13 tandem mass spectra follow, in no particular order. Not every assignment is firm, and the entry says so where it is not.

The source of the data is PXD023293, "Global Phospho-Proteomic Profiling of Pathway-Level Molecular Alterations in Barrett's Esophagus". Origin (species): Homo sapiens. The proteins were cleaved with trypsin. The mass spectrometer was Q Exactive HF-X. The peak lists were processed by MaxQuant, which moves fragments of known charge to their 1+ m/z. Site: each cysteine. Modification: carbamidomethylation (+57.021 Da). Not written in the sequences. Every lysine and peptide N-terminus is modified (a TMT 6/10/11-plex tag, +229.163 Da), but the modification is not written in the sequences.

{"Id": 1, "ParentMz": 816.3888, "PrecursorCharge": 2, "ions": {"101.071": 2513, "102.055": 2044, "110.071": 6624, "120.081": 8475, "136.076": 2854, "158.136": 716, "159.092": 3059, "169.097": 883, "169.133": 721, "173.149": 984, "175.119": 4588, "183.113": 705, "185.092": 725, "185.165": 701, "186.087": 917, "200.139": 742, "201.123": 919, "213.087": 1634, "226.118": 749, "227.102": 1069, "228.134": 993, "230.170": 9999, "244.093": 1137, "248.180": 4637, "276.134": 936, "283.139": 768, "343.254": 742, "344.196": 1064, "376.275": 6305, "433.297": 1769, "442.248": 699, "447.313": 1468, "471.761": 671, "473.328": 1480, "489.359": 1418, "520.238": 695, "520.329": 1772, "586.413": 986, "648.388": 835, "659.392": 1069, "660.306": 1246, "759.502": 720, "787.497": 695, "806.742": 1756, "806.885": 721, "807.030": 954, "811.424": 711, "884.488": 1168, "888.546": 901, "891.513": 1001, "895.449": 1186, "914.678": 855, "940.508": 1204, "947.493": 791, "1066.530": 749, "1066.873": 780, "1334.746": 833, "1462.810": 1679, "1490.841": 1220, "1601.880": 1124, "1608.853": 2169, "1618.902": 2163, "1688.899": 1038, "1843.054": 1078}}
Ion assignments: none
Top hit: not identified

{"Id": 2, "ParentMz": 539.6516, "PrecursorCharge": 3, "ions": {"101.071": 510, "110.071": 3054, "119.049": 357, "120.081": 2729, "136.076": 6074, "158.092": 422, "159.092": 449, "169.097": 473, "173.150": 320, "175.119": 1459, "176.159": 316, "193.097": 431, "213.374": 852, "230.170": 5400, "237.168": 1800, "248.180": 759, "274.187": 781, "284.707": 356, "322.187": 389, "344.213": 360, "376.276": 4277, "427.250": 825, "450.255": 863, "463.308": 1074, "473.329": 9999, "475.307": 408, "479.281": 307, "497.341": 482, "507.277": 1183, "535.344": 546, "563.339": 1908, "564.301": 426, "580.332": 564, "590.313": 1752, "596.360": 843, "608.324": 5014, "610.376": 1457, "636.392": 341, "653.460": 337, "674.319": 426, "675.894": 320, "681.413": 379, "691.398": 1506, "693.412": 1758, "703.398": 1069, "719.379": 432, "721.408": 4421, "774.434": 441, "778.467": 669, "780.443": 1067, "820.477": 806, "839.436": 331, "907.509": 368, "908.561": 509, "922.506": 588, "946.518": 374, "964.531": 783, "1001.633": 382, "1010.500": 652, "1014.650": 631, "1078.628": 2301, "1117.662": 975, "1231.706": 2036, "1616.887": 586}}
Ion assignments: none
Top hit: no reliable match

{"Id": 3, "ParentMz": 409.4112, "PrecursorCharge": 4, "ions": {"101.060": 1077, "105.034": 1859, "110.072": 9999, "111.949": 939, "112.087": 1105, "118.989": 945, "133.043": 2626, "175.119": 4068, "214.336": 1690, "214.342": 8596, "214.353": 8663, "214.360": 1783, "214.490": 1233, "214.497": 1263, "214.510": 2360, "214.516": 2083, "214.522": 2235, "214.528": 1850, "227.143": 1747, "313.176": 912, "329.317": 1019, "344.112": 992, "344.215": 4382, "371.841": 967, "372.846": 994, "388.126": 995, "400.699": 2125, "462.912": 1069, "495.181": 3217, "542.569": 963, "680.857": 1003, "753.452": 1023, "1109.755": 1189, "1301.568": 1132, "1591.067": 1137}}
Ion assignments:
| m/z | ion |
|---|---|
| 175.119 | y1 +R |
| 495.181 | y3 +CC |
| 344.215 | b1 +N |
| 388.126 | y5-NH3++ |
| 110.072 | immonium H |
| 112.087 | immonium R-NH3 |
| 133.043 | immonium C(cam) |
Top hit: NHCDSCHCCR, probability 0.25

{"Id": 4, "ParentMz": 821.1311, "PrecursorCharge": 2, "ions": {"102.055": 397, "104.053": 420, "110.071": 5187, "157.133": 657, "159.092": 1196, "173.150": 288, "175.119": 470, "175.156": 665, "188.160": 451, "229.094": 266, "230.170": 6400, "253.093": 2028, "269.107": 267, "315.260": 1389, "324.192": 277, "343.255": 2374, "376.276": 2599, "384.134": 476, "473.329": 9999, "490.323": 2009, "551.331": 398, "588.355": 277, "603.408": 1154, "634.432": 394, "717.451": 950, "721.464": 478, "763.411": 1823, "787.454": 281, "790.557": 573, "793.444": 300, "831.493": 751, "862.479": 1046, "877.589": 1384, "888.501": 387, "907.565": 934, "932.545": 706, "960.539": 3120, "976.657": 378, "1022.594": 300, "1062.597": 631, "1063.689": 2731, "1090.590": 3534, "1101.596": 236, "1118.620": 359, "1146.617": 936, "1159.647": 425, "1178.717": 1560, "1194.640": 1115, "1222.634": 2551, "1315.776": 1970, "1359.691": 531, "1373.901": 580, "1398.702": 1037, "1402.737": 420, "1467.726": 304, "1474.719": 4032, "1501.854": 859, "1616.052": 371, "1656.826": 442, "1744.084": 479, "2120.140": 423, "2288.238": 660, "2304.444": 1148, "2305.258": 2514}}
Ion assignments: none
Top hit: not identified

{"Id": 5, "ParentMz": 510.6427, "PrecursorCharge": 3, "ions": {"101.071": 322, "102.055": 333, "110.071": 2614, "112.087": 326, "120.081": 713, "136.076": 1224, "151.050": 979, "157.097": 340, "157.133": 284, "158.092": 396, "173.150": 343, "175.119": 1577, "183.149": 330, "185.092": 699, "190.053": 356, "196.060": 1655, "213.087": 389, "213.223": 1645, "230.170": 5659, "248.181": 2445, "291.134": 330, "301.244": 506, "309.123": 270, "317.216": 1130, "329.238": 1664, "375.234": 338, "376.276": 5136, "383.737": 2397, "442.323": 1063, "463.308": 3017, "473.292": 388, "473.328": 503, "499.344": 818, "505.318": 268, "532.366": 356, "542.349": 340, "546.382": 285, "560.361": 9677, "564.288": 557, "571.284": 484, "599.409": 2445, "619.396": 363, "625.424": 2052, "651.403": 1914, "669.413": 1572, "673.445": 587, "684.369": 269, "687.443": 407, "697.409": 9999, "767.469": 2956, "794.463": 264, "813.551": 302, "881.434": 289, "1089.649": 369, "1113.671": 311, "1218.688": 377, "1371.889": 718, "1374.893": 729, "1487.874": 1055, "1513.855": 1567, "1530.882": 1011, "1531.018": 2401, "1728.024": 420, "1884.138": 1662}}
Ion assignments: none
Top hit: no peptide assigned

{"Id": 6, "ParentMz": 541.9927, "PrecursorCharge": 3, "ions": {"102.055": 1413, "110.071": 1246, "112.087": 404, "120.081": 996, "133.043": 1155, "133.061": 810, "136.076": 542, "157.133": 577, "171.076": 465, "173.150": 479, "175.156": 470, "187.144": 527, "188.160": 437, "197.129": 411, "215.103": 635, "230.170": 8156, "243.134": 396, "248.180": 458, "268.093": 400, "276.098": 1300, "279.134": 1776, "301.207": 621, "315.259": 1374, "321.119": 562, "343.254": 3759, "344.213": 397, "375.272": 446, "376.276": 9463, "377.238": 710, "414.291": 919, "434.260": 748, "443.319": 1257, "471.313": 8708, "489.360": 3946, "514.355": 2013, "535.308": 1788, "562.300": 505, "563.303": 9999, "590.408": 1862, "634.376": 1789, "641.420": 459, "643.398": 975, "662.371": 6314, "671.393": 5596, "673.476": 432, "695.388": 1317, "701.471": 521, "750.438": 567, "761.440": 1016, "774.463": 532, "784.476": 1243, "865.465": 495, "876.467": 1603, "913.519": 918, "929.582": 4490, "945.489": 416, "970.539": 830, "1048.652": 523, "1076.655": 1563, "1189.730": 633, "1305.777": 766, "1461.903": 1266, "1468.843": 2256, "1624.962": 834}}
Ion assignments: none
Top hit: not identified

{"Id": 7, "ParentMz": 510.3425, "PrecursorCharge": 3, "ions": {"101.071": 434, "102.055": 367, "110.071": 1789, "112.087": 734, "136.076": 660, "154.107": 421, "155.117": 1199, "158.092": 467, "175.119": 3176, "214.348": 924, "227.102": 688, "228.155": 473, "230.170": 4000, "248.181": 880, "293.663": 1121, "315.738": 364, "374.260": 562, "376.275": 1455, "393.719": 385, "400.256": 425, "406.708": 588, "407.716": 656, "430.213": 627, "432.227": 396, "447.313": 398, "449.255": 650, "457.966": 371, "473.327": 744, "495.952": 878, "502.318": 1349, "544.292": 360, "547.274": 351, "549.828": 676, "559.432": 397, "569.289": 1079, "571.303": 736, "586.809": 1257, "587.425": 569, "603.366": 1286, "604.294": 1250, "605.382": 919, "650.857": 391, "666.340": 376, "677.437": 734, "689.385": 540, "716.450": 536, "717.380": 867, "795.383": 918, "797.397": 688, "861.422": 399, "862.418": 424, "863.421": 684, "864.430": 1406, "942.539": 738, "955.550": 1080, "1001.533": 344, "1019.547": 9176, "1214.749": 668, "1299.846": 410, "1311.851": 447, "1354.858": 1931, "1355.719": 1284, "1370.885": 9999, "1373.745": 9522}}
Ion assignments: none
Top hit: unidentified

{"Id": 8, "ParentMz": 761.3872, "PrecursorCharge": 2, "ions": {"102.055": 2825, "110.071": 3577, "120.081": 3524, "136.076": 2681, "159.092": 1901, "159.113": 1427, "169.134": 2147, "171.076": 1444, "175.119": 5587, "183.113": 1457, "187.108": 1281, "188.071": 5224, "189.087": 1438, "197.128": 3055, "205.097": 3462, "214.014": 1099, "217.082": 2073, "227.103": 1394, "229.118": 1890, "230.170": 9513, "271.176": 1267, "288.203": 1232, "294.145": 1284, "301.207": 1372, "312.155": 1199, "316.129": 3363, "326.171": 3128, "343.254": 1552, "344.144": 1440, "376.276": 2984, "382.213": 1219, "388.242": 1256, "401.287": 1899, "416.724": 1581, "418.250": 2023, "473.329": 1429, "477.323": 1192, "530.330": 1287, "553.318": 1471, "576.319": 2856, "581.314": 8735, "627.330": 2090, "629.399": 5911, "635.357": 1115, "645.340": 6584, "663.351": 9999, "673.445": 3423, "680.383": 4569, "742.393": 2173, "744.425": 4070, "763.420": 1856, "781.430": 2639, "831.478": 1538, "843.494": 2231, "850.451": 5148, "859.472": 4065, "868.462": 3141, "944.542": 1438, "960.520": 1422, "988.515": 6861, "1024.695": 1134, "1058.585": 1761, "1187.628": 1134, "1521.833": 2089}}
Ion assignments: none
Top hit: no reliable match

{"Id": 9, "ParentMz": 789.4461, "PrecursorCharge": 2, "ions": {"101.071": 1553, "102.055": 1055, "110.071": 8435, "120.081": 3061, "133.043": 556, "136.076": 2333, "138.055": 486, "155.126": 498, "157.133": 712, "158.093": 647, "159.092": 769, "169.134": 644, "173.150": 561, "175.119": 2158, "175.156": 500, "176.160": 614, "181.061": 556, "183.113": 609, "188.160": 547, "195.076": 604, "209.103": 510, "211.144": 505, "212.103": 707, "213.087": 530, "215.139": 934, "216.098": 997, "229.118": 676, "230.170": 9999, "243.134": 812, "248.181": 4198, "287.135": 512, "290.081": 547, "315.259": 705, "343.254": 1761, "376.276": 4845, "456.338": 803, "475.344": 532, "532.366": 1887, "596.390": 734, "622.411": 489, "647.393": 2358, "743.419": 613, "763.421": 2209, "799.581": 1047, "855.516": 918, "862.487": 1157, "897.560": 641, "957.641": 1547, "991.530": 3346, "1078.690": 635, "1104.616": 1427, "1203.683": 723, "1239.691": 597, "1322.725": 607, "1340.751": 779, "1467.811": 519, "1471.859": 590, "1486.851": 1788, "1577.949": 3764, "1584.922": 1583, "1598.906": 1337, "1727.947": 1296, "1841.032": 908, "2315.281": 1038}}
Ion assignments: none
Top hit: no reliable match

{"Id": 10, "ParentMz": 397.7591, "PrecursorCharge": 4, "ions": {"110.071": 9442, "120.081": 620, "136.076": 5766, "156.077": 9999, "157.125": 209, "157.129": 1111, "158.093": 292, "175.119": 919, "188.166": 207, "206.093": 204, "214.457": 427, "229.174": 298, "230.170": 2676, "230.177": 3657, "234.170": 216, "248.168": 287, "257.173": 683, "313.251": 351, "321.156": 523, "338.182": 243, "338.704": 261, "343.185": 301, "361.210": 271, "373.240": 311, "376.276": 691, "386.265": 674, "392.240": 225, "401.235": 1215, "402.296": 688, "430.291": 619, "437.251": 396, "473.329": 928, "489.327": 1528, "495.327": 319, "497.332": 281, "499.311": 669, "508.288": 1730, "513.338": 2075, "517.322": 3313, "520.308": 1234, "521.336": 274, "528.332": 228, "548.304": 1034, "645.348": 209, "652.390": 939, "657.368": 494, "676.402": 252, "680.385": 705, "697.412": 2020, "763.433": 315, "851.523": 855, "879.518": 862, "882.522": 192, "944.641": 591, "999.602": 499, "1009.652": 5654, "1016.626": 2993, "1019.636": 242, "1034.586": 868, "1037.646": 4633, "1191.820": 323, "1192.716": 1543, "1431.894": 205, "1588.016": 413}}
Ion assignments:
| m/z | ion |
|---|---|
| 376.276 | y1 +K |
| 473.329 | y2 +P |
| 386.265 | b1 +R |
| 1016.626 | b5 |
| 999.602 | b5-NH3 |
| 1588.016 | parent |
| 230.170 | cleaved tag |
Top hit: RKGTDVPK, probability 0.60

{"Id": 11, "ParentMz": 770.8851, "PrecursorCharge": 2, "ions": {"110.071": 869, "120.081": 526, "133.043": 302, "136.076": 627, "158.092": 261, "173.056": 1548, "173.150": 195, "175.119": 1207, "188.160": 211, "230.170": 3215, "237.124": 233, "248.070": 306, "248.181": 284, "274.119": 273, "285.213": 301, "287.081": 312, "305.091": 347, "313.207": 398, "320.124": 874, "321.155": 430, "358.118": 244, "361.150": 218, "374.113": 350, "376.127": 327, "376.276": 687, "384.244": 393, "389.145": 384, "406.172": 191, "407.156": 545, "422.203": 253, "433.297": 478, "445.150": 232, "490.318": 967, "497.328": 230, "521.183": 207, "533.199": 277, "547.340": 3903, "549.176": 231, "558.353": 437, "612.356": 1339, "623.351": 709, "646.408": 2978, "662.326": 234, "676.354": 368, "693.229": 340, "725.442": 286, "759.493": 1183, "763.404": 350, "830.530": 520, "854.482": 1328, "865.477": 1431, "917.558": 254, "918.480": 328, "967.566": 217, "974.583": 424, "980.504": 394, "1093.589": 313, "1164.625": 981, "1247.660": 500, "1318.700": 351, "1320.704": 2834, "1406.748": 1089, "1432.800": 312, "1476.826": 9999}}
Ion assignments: none
Top hit: none found

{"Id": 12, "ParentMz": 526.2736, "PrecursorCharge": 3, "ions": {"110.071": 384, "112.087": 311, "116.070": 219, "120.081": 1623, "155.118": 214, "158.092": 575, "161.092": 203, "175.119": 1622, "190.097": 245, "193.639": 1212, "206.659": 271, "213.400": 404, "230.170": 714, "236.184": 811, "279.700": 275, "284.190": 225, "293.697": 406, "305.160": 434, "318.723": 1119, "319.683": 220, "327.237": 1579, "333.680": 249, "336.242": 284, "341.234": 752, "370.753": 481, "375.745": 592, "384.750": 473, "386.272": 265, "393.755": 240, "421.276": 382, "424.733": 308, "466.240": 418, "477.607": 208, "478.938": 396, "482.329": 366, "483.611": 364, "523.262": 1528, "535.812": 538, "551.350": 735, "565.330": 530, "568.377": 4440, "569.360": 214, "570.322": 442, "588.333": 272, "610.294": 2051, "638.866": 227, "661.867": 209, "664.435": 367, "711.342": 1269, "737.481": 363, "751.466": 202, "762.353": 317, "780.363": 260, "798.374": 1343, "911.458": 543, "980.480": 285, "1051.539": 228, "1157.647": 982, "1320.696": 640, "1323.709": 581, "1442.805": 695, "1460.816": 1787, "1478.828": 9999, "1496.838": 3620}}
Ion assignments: none
Top hit: no confident match

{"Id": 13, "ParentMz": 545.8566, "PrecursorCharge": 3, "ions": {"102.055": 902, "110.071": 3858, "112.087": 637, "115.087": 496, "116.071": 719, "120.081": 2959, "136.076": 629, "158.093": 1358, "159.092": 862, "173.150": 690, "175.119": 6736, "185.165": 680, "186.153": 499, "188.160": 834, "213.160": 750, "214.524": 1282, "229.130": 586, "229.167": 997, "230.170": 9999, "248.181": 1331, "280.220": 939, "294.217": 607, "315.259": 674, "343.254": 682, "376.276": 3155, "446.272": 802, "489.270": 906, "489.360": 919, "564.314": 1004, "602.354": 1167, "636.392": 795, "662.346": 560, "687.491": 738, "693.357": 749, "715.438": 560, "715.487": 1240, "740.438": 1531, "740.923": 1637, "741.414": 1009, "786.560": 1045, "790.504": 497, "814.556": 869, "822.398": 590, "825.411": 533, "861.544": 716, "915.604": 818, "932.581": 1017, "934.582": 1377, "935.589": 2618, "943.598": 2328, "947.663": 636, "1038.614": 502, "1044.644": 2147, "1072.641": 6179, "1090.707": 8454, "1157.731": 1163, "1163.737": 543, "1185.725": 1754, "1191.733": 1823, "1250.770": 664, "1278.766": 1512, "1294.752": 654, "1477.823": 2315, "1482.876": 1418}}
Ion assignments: none
Top hit: unidentified